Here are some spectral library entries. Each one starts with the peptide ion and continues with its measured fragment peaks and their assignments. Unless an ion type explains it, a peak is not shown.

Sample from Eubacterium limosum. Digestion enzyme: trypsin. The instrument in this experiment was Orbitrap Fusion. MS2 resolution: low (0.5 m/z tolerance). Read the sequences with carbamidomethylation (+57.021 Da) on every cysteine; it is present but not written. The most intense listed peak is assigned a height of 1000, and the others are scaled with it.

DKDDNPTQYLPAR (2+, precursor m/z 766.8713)
pk 343.26 399 y3, pk 456.36 246 y4, pk 619.47 231 y5, pk 709.38 437 y12++,
pk 758.24 1000 parent-H2O++, pk 914.47 188 b8, pk 945.59 808 y8, pk 946.51 391 y8 iso1,
pk 1059.64 520 y9, pk 1060.63 238 y9 iso1, pk 1190.74 565 b10, pk 1191.57 232 b10 iso1,
pk 1289.66 333 y11
ID confidence: very high

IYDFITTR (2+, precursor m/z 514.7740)
pk 249.10 348 a2, pk 276.28 52 y2, pk 277.15 283 b2, pk 377.29 216 y3,
pk 378.23 39 y3 iso1, pk 392.18 191 b3, pk 393.30 42 b3 iso1, pk 490.42 168 y4,
pk 505.76 328 parent-H2O++, pk 539.28 63 b4, pk 540.19 24 b4 iso1, pk 637.39 173 y5,
pk 652.44 137 b5, pk 653.39 69 b5 iso1, pk 752.48 1000 y6, pk 854.44 23 b7,
pk 915.58 107 y7
ID confidence: very high

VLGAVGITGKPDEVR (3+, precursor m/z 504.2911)
pk 185.16 87 a2, pk 213.13 87 b2, pk 536.47 67 y10++, pk 586.02 64 y11++,
pk 621.25 20 y12++, pk 650.01 1000 y13++, pk 706.77 82 y14++
ID confidence: very high

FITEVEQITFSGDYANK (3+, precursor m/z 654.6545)
pk 451.32 234 y8++, pk 522.33 203 b9-H2O++, pk 531.39 521 b9++, pk 558.53 112 y10++,
pk 590.26 194 b5, pk 592.17 111 y5-H2O, pk 595.96 1000 b10-H2O++, pk 604.74 125 b10++,
pk 622.22 127 y11++, pk 639.47 320 b11-H2O++, pk 648.27 272 b11++, pk 667.30 637 y6,
pk 668.38 231 y6 iso1, pk 687.23 132 y12++, pk 719.38 120 b6, pk 754.27 599 y7,
pk 755.22 185 y7 iso1, pk 801.04 101 y14++, pk 847.41 242 b7, pk 851.45 603 y15++ or b15++,
pk 901.33 324 y8, pk 902.33 174 y8 iso1, pk 960.40 136 b8, pk 1002.41 245 y9,
pk 1061.57 114 b9
ID confidence: very high

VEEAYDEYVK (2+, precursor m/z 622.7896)
pk 201.08 185 a2, pk 229.17 368 b2, pk 358.13 139 b3, pk 429.23 195 b4,
pk 508.98 55 y8++, pk 521.21 206 y4-NH3, pk 522.15 74 y4-NH3 iso1, pk 538.14 92 y4,
pk 573.41 140 y9++, pk 592.19 135 b5, pk 613.50 770 parent-H2O++, pk 653.28 275 y5,
pk 654.23 85 y5 iso1, pk 816.34 471 y6, pk 817.33 180 y6 iso1, pk 887.33 359 y7,
pk 888.41 123 y7 iso1, pk 998.40 86 y8-H2O, pk 1016.37 1000 y8, pk 1017.37 614 y8 iso1,
pk 1098.43 200 b9, pk 1099.55 60 b9 iso1, pk 1145.42 80 y9
ID confidence: very high